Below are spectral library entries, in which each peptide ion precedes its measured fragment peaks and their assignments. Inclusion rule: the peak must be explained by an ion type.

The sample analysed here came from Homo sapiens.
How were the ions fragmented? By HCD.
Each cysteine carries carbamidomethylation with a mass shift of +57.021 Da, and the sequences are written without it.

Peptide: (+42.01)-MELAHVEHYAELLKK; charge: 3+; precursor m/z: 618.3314
110.072	45	H immonium
129.103	100	y1-H2O
130.087	29	y1-NH3
136.077	37	Y immonium
146.064	78	a1
147.114	42	y1
174.060	82	b1
209.105	17	AH internal
237.136	12	HV internal
242.188	18	LK internal
257.199	11	y2-H2O
275.210	32	y2
303.103	71	b2
308.174	10	AHV internal
314.174	12	ELA internal
322.189	10	LAH internal
388.294	14	y3
416.188	28	b3
495.238	27	b8^2
501.297	10	y8^2
501.379	14	y4
517.631	14	y13^3
560.648	16	y14^3
576.764	17	b9^2
615.352	15	y10^2
624.286	13	b5
630.423	16	y5
676.804	55	b11^2
683.883	61	y11^2
695.356	24	a6
701.462	39	y6
719.403	62	y12^2
723.356	11	b6
733.347	18	b12^2
775.943	44	y13^2
831.461	33	y14-H2O^2
840.466	72	y14^2
852.400	30	b7
864.526	26	y7
989.453	17	b8
1001.588	14	y8
1130.632	25	y9
1229.696	17	y10
Confidence: firm, 99%

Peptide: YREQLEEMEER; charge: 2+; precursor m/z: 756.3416
112.087	7	R-NH3 immonium
136.076	17	Y immonium
158.092	12	y1-NH3
175.119	64	y1
259.091	4	EE internal
287.134	10	y2-NH3
303.145	29	b2-NH3
304.161	100	y2
320.171	12	b2
421.218	3	a3
432.186	7	b3-NH3
433.200	7	y3
449.214	14	b3
560.245	3	b4-NH3
564.245	30	y4
577.271	6	b4
666.293	5	y10-NH3^2
674.804	2	y10^2
690.357	6	b5
693.285	22	y5
747.339	11	precursor-H2O^2
747.830	30	precursor-NH3^2
819.397	27	b6
822.328	21	y6
935.408	15	y7
948.440	32	b7
1046.447	6	y8-NH3
1063.465	11	y8
1079.486	13	b8
1180.526	11	a9
1192.511	30	y9
1208.525	63	b9
1309.566	9	a10
1337.571	27	b10
Confidence: firm, 99%

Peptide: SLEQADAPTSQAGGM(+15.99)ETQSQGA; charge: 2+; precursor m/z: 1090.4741
173.128	12	a2
201.123	34	b2
216.097	66	SQ internal
230.113	10	TQ internal
257.124	35	y3-H2O
258.107	52	y3-NH3
273.120	8	SQG internal
275.134	14	y3
315.129	27	QAD internal
330.167	30	b3
344.158	9	y4-H2O
345.139	15	y4-NH3
362.167	28	y4
440.215	10	b4-H2O
458.225	27	b4
490.220	8	y5
512.240	11	b5-NH3
529.261	42	b5
591.271	17	y6
626.272	16	b6-H2O
644.293	37	b6
697.314	40	b7-H2O
698.301	16	b7-NH3
715.326	100	b7
906.356	12	y9-H2O
981.392	16	y10
1052.430	29	y11
1181.526	12	b12-H2O
1199.559	14	b12
1267.508	11	y13
1401.615	13	y15-CH4SO
1402.629	13	y15-CH4SO+i
1448.615	12	y15-NH3
1465.611	76	y15
Confidence: firm, 99%